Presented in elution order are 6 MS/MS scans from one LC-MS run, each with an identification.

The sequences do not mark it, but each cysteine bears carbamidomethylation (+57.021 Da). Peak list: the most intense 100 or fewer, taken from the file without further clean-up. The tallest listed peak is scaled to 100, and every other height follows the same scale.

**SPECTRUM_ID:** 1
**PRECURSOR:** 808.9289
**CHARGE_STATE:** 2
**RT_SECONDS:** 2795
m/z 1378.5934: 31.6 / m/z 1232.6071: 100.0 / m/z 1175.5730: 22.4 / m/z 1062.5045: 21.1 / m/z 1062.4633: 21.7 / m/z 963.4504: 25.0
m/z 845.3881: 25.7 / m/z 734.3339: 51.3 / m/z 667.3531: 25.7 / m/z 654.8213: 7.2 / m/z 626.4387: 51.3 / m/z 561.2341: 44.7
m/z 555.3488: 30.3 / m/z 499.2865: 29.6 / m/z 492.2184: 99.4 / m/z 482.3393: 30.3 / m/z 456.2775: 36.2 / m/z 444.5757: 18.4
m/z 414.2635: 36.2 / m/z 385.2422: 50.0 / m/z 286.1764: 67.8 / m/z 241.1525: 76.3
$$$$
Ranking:
#1 TAIVGIVTQNQSEEK, 90%
Share of listed intensity explained: 41%
Cleavages seen: 6 of 14
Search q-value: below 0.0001
Protein match: GTPase HflX (hflX, A0A1J7BV49)
Annotation: b3 = 286.18, b4 = 385.24, b6 = 555.35, y6 = 734.33, y8 = 963.45, y9 = 1062.50, y10 = 1175.57, y11 = 1232.61

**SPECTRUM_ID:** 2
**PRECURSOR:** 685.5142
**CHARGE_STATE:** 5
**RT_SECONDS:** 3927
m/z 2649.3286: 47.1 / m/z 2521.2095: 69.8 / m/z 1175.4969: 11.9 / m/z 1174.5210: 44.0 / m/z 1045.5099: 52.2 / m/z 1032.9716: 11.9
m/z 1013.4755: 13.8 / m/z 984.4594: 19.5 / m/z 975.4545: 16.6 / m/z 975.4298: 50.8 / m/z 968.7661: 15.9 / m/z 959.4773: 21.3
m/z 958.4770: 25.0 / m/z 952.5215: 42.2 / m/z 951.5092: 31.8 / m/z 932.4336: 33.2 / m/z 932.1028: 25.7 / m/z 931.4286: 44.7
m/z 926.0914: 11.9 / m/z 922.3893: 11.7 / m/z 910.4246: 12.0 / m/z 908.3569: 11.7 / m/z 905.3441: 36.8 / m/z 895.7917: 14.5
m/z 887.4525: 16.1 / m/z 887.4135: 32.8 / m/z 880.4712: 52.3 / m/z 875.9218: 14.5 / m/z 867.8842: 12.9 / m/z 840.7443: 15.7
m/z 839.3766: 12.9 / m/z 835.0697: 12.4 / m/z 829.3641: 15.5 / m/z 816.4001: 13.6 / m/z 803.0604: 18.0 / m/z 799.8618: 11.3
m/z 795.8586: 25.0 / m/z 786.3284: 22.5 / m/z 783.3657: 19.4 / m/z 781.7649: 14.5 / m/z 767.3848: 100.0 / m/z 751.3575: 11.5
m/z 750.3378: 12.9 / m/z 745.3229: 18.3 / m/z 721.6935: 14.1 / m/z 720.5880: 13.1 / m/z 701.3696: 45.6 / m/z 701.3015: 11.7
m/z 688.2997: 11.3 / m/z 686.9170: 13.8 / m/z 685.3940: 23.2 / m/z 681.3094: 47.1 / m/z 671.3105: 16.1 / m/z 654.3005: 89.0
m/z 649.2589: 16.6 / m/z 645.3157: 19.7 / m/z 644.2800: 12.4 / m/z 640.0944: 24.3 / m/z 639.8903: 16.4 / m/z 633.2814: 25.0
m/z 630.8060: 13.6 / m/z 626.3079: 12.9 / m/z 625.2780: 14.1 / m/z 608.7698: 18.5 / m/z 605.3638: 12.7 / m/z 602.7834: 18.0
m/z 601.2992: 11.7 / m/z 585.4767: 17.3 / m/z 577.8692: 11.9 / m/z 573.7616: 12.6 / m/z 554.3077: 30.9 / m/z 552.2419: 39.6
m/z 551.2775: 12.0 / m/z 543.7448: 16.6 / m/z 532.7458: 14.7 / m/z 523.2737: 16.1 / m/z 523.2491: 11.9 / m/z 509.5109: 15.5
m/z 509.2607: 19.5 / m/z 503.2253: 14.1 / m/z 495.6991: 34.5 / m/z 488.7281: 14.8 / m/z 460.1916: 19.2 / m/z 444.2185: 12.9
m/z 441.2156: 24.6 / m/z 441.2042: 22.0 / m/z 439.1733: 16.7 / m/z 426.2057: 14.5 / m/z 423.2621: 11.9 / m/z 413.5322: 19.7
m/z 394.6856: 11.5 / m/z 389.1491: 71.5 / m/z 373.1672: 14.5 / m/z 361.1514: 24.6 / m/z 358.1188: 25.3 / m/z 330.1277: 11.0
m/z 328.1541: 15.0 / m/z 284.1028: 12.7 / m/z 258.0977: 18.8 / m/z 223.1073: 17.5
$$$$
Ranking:
#1 LDCLENCIDEENPKKYEDISAGEFLHER, 90%
Share of listed intensity explained: 20%
Cleavages seen: 11 of 27
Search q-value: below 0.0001
Protein match: Isopenicillin N synthase (SAMN05444388_110146, A0A1M5SVI7)
Annotation: a3 = 361.15, b3 = 389.15, y3 = 441.22, y7^2 = 444.22, y9^2 = 523.25, y4 = 554.31, y26^5 = 639.89, y26^5 iso1 = 640.09, y5 = 701.37, b6 = 745.32, y13^2 = 783.37, y7 = 887.45, b7 = 905.34, y8 = 958.48, y8 iso1 = 959.48, y9 = 1045.51
Further peaks fit a co-eluting peptide: ASEGNKDCQLALLMNAYR (3+), giving y5 = 654.30, y6 = 767.38, y7 = 880.47, y8 = 951.51, b11 = 1174.52

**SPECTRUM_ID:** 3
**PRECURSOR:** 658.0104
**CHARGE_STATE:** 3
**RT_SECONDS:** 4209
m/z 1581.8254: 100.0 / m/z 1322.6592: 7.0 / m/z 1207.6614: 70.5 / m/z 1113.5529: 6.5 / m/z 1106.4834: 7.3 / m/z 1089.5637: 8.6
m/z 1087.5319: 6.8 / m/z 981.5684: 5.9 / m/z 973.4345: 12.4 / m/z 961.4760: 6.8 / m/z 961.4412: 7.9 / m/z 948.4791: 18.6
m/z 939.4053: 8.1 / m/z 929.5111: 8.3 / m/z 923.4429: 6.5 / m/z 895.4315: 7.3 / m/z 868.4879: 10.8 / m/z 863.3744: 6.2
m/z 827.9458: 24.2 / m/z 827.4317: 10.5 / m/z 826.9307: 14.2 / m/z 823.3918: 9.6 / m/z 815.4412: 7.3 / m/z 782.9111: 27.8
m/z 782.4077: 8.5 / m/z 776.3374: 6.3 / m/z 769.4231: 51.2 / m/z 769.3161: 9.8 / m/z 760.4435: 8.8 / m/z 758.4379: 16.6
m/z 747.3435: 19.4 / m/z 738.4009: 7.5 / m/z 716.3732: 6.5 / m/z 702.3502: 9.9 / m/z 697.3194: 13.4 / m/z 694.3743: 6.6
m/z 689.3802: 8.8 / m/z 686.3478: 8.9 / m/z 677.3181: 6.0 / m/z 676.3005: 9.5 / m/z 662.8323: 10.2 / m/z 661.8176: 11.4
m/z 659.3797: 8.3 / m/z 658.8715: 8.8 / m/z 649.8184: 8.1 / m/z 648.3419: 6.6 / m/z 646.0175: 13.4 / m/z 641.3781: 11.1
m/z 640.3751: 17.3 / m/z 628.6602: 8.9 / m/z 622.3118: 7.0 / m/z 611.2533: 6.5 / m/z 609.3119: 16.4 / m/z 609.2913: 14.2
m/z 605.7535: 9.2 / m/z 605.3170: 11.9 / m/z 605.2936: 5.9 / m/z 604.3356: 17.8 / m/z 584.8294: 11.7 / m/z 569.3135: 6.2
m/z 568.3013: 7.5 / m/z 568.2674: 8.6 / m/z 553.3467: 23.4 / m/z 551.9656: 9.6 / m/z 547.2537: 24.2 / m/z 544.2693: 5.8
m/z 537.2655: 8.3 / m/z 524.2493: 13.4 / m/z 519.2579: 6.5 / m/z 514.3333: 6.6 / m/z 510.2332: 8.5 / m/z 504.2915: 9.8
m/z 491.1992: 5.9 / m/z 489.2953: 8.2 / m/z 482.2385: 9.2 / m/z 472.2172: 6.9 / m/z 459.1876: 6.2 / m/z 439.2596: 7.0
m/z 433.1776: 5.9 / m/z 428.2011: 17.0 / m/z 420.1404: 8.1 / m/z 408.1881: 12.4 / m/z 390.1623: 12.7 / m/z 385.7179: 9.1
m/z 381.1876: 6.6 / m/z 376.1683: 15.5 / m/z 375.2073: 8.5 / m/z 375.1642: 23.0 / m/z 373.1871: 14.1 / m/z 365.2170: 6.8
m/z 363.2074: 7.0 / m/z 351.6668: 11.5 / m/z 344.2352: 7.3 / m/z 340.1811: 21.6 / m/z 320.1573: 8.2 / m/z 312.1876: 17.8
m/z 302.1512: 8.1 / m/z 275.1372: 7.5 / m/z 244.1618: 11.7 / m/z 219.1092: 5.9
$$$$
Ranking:
#1 AFTAPNYPELVESGVHLK, 99%
Share of listed intensity explained: 40%
Cleavages seen: 9 of 17
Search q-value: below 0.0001
Annotation: b2 = 219.11, b3-18 = 302.15, b3 = 320.16, b4-18 = 373.19, internal-PNY = 375.16, internal-SGVH = 381.19, internal-YPE = 390.16, internal-PNYP = 472.22, y5 = 553.35, y11^2 = 604.34, y6 = 640.38, y6 iso1 = 641.38, b7-18 = 747.34, y7 = 769.42, y14-18^2 = 782.41, y14-17^2 = 782.91, y15^2 = 826.93, y15^2 iso1 = 827.43, y8 = 868.49, b9-18 = 973.43, y9 = 981.57, y11 = 1207.66, y14 = 1581.83

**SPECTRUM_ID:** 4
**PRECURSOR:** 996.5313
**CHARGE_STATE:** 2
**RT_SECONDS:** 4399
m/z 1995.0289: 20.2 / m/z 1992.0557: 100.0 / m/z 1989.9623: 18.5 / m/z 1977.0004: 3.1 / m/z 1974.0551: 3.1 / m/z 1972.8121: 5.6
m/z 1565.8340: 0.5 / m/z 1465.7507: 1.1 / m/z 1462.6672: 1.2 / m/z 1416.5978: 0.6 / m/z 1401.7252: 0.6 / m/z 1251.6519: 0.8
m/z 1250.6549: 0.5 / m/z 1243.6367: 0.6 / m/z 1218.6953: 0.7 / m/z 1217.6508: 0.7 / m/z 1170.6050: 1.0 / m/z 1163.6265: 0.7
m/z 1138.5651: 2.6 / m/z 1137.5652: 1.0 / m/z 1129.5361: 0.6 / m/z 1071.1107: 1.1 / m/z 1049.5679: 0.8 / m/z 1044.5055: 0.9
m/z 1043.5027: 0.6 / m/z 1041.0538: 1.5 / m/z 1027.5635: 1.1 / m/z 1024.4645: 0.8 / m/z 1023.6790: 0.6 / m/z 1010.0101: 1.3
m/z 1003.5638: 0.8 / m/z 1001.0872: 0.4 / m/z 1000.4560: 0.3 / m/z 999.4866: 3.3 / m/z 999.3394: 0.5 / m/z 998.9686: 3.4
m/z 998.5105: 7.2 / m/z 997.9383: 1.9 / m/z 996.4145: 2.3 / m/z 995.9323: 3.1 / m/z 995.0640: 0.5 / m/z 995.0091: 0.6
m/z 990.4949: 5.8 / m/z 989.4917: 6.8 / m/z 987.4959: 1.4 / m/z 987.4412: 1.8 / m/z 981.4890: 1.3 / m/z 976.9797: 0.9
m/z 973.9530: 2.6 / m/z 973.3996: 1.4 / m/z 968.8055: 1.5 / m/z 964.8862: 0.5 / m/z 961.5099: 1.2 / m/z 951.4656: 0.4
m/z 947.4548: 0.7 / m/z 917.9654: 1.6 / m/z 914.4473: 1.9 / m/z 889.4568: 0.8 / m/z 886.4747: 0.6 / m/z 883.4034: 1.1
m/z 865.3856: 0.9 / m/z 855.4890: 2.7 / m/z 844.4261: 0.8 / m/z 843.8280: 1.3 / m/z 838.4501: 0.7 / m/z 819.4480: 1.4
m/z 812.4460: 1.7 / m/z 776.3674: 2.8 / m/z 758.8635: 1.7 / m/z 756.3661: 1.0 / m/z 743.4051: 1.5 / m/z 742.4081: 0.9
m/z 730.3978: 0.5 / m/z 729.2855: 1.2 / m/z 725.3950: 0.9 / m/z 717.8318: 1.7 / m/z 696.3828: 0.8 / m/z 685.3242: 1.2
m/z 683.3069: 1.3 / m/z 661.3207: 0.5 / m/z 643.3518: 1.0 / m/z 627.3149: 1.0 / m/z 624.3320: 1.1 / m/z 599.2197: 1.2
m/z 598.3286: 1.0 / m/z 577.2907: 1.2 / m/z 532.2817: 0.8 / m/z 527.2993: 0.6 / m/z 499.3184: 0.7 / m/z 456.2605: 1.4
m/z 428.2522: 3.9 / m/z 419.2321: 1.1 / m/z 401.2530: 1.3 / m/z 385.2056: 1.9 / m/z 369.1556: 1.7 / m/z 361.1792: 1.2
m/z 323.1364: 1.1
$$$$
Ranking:
#1 AKEVVNTIFTIGTQEWR, 90%
Share of listed intensity explained: 43%
Cleavages seen: 6 of 16
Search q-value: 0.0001
Protein match: Hydrogenase expression/formation protein HypD (Fjoh_3912, A5FCZ4)
Annotation: b4 = 428.25, b6-17 = 624.33, b7-17 = 725.40, b7 = 742.41, b14-17^2 = 743.41, y6 = 776.37, b8-17 = 838.45, b8 = 855.49, y7 = 889.46, y9 = 1137.57, y10 = 1250.65, y12 = 1465.75, precursor = 1992.06

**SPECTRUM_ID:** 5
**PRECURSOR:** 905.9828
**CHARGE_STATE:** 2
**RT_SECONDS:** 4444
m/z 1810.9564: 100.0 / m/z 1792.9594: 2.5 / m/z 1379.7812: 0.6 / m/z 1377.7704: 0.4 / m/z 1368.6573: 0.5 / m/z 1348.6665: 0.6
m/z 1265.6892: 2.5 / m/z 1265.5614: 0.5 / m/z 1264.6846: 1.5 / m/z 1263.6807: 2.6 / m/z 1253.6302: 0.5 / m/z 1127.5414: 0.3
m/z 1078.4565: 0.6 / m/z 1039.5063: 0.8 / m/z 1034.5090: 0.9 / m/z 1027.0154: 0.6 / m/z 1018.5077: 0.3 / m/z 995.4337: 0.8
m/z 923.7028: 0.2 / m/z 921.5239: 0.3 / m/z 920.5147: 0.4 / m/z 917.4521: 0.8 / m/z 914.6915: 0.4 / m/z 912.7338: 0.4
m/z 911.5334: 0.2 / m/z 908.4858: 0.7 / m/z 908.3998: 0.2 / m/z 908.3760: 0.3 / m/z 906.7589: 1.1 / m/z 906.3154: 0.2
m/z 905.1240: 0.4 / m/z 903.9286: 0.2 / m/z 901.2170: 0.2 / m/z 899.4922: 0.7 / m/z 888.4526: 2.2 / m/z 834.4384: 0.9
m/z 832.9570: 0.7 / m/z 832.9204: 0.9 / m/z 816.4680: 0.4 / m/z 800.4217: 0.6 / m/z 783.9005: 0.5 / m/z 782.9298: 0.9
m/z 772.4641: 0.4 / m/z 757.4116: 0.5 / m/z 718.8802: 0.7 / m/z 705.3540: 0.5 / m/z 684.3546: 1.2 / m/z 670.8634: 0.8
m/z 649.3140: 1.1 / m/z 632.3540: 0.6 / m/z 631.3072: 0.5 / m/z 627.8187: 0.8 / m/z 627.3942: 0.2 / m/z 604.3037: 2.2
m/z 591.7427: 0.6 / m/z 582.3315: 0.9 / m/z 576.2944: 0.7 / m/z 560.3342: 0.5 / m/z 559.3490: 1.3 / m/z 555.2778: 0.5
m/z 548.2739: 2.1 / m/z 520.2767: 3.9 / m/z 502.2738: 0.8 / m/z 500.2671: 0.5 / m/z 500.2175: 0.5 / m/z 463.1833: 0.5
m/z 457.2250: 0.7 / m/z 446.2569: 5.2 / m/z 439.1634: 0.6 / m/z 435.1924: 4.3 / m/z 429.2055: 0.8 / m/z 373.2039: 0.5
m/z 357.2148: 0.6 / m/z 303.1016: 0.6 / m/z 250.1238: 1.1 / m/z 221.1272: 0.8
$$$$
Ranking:
#1 FTADITKDFNVIAEVK, 90%
Share of listed intensity explained: 76%
Cleavages seen: 8 of 15
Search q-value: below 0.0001
Protein match: SusC-like TonB-dependent receptor (Fjoh_4814, A5FAF5)
Annotation: a2 = 221.13, y3-18 = 357.21, b4 = 435.19, y4 = 446.26, a5 = 520.28, b5 = 548.27, y5 = 559.35, b6-18 = 631.31, y11^2 = 632.35, b6 = 649.31, b13^2 = 718.88, y7 = 772.46, b15^2 = 832.92, b9 = 1039.51, y11 = 1263.68, y11 iso1 = 1264.68, b12-17 = 1348.67, precursor = 1810.96

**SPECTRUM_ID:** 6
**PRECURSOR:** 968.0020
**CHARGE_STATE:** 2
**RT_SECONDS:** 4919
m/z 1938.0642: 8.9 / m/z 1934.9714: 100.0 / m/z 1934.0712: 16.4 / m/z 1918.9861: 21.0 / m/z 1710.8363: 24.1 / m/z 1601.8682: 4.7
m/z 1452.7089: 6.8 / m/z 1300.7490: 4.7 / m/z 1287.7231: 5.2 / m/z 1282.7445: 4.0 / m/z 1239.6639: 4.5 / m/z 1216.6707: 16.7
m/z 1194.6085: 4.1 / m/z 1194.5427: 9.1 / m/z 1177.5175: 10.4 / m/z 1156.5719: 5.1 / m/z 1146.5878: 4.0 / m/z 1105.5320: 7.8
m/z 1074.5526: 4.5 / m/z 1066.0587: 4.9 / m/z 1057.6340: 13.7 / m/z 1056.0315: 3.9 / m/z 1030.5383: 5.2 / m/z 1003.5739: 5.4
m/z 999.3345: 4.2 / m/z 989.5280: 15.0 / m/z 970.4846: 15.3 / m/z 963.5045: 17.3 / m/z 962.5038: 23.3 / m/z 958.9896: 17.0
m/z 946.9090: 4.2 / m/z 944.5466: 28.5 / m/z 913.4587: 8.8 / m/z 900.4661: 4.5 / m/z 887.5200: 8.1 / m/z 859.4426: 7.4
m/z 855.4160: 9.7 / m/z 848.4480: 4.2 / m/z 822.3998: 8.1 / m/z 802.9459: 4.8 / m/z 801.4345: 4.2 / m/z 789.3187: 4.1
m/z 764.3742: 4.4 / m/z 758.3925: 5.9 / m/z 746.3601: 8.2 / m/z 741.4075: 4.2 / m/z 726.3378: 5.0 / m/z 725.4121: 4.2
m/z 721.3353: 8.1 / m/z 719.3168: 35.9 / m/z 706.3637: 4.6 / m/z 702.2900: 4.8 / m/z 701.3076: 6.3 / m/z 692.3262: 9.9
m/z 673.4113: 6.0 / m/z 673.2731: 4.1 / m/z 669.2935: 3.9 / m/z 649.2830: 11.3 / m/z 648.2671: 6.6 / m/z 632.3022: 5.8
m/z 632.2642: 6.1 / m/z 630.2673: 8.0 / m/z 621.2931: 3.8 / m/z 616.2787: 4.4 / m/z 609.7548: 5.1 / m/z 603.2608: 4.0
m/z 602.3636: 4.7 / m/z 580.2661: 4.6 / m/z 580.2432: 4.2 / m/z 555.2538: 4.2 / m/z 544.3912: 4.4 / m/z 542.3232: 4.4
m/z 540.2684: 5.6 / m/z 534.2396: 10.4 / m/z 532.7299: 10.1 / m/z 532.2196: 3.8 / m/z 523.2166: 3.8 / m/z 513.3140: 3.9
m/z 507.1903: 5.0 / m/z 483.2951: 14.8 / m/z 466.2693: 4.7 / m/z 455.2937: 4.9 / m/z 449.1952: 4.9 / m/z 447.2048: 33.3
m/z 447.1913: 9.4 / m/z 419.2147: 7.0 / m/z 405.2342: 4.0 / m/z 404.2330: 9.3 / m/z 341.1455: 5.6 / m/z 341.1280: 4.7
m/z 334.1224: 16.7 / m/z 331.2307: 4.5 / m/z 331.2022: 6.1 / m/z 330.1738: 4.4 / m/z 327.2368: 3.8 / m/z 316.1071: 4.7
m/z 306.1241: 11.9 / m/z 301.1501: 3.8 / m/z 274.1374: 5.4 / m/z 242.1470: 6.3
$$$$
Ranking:
#1 M[+15.9949]WISNAPFADIAVVWAK, 90%
Share of listed intensity explained: 36%
Cleavages seen: 8 of 16
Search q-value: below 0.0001
Annotation: a2 = 306.12, b2-18 = 316.11, b2 = 334.12, y3 = 404.23, y3 iso1 = 405.23, a3 = 419.21, b3 = 447.20, b4 = 534.24, y5 = 602.36, b5-18 = 630.27, y6 = 673.41, b6-18 = 701.31, b6-17 = 702.29, b6 = 719.32, y15^2 = 801.43, precursor-18^2 = 958.99, b9-64 = 970.48, y11 = 1216.67, y12 = 1287.72, y15 = 1601.87, precursor = 1934.97

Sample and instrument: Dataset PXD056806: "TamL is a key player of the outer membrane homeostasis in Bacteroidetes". The sample originates from Flavobacterium johnsoniae. The sample: medium: CYE medium. The protein sample was treated with trypsin for digestion. For these measurements the instrument was timsTOF Pro.